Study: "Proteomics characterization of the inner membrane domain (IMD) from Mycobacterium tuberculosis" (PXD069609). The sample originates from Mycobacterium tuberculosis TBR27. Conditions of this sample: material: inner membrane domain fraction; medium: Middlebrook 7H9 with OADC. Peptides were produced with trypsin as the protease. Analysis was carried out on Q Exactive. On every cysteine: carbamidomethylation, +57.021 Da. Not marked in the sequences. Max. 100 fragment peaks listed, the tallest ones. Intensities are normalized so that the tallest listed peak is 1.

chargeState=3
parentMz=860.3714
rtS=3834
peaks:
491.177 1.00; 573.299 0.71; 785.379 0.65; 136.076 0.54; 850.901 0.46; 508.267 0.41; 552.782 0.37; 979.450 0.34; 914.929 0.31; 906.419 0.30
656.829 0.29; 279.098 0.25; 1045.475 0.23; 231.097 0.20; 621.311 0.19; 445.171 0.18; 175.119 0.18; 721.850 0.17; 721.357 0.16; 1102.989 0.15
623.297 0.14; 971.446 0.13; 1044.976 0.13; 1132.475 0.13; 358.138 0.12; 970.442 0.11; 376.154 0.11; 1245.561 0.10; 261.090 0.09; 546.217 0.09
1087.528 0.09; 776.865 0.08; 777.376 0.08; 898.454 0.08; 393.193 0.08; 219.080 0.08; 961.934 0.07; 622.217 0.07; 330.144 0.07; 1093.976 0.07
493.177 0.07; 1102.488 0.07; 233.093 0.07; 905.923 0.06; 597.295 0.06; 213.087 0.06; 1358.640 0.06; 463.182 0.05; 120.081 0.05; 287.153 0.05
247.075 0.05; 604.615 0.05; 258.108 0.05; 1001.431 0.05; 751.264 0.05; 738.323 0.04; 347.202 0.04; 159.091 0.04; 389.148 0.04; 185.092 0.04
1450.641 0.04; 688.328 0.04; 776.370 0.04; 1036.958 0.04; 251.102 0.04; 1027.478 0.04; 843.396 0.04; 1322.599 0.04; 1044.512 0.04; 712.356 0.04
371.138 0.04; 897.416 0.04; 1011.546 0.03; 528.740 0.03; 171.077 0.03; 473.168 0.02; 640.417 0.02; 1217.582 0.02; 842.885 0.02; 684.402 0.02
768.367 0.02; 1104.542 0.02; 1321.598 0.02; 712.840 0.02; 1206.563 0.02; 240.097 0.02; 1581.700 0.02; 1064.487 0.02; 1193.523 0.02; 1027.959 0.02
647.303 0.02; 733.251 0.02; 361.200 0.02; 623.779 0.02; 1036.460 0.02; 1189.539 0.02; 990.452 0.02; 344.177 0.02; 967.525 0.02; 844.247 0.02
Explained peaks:
  120.08 imm. F
  136.08 imm. Y
  159.09 imm. W
  175.12 y1
  185.09 a2
  213.09 b2
  219.08 int. DM-CO
  233.09 int. ME-CO
  240.10 int. EQ-H2O
  247.08 int. DM
  251.10 int. YD-CO
  258.11 int. EQ
  261.09 int. ME
  279.10 int. YD
  344.18 y2-NH3
  358.14 b3-H2O
  361.20 y2
  371.14 int. MEQ-H2O
  376.15 b3
  389.15 int. MEQ
  463.18 a4
  473.17 b4-H2O
  491.18 b4
  508.27 y3
  552.78 y8++
  597.30 int. PLRDD
  621.31 y9++
  622.22 b5
  623.30 y4
  656.83 y10++
  712.36 y11-H2O++
  712.84 y11-NH3++
  721.36 y11++
  721.85 y11++ M+1
  733.25 b6-H2O
  738.32 y5
  751.26 b6
  776.37 y12-H2O++
  776.87 y12-NH3++
  777.38 y12-NH3++ M+1
  785.38 y12++
  850.90 y13++
  905.92 y14-H2O++
  906.42 y14-NH3++
  914.93 y14++
  970.44 y15-H2O++
  979.45 y15++
  1044.98 y16++
  1045.48 y16++ M+1
  1087.53 y8-NH3
  1093.98 y17-NH3++
  1102.49 y17++
  1102.99 y17++ M+1
  1104.54 y8
Possible sequences:
1. (-17.03)-QTYDMEQMQEAHPLRDDFWR: firm, 99%
Modified residues: cyclisation to pyroglutamate on the N-terminus; Chemical formula: C112H159N31O36S2; Bond coverage: 16 of 19; Residues the ladder does not order: Q1-T2, P13-R15